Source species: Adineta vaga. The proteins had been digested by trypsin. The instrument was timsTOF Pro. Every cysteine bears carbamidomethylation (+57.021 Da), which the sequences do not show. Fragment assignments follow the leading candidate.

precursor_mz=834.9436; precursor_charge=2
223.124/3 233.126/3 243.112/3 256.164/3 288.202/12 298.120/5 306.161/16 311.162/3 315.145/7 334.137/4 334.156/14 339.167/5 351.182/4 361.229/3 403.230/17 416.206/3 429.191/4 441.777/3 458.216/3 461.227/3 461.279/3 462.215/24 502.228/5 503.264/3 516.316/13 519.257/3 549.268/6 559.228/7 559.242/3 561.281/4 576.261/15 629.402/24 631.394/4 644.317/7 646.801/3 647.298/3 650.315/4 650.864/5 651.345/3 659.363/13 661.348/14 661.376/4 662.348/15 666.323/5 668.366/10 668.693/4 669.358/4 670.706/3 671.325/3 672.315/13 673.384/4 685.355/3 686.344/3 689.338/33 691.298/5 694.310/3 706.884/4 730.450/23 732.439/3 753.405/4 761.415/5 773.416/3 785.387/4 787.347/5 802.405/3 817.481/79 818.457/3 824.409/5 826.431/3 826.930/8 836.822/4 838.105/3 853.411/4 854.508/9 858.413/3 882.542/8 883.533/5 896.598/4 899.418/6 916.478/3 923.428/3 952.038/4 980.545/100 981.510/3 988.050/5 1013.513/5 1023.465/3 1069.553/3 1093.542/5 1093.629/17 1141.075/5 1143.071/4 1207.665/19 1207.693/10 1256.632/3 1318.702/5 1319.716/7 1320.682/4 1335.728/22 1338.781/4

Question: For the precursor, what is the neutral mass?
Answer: By the relation M = (m/z − 1.00728) × 2, M is 1667.873 Da.

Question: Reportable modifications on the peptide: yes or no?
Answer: No, none.

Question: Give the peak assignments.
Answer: internal QN = 243.112, y2 = 288.202, a2 = 306.161, internal WQ = 315.145, b2 = 334.156, y3 = 403.230, internal WQN = 429.191, b3 = 462.215, y4 = 516.316, internal QNLY = 519.257, b4-NH3 = 559.228, b4 = 576.261, y5 = 629.402, y11-H2O^2 = 659.363, a5 = 661.348, y11^2 = 668.366, b5-H2O = 671.325, b5-NH3 = 672.315, b5 = 689.338, y6 = 730.450, y12^2 = 761.415, y7 = 817.481, precursor-NH3^2 = 826.431, y8 = 980.545, b8-NH3 = 1023.465, y9 = 1093.629, y10 = 1207.665, y11-NH3 = 1318.702, y11-NH3 13C = 1319.716, y11 = 1335.728

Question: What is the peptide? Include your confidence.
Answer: FWQNLYSTLIDLR
Match probability: 99%